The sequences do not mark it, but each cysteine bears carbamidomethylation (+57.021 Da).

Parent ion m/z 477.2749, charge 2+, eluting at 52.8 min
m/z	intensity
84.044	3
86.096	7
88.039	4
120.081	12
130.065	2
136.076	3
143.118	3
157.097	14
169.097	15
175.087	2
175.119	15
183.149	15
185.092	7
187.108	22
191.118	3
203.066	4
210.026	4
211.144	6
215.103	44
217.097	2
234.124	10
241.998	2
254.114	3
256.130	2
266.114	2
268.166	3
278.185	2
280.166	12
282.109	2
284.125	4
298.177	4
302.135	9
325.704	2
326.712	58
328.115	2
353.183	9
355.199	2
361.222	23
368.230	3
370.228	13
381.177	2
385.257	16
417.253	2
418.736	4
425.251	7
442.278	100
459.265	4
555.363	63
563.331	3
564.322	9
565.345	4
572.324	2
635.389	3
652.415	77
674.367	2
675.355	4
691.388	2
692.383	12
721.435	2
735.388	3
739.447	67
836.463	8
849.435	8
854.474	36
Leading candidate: VDSPLGPLR
ID confidence: confident
Modifications: none
Calculated mass: 952.5342 Da
Observed mass: 952.535 Da
Annotated peaks:
84.044	3	n/a
86.096	7	imm L/I
88.039	4	imm D
120.081	12	n/a
130.065	2	n/a
136.076	3	n/a
143.118	3	n/a
157.097	14	int SP-CO
169.097	15	n/a
175.087	2	n/a
175.119	15	y1
183.149	15	int PL-CO
185.092	7	int SP
187.108	22	a2
191.118	3	n/a
203.066	4	int DS
210.026	4	n/a
211.144	6	int PL
215.103	44	b2
217.097	2	n/a
234.124	10	n/a
241.998	2	n/a
254.114	3	n/a
256.130	2	n/a
266.114	2	n/a
268.166	3	int PLG
278.185	2	y5 2+
280.166	12	int SPL-H2O
282.109	2	n/a
284.125	4	b3-H2O
298.177	4	int SPL
302.135	9	b3
325.704	2	n/a
326.712	58	y6 2+
328.115	2	n/a
353.183	9	n/a
355.199	2	int SPLG
361.222	23	y7-H2O 2+
368.230	3	y3-NH3
370.228	13	y7 2+
381.177	2	b4-H2O
385.257	16	y3
417.253	2	n/a
418.736	4	y8-H2O 2+
425.251	7	y4-NH3
442.278	100	y4
459.265	4	n/a
555.363	63	y5
563.331	3	n/a
564.322	9	n/a
565.345	4	n/a
572.324	2	n/a
635.389	3	y6-NH3
652.415	77	y6
674.367	2	n/a
675.355	4	n/a
691.388	2	n/a
692.383	12	n/a
721.435	2	y7-H2O
735.388	3	n/a
739.447	67	y7
836.463	8	y8-H2O
849.435	8	n/a
854.474	36	y8

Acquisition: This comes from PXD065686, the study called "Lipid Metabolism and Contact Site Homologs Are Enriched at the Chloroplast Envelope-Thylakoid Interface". Sample organism: Lathyrus oleraceus. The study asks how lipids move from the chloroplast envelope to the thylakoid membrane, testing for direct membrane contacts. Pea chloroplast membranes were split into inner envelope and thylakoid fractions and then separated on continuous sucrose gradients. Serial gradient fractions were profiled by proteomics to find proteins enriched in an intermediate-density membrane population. Conditions of this sample: material: chloroplast membrane fraction; extract: sucrose gradient membrane fraction, in-gel tryptic digest. The proteins were cleaved with trypsin. Instrument = Orbitrap Eclipse.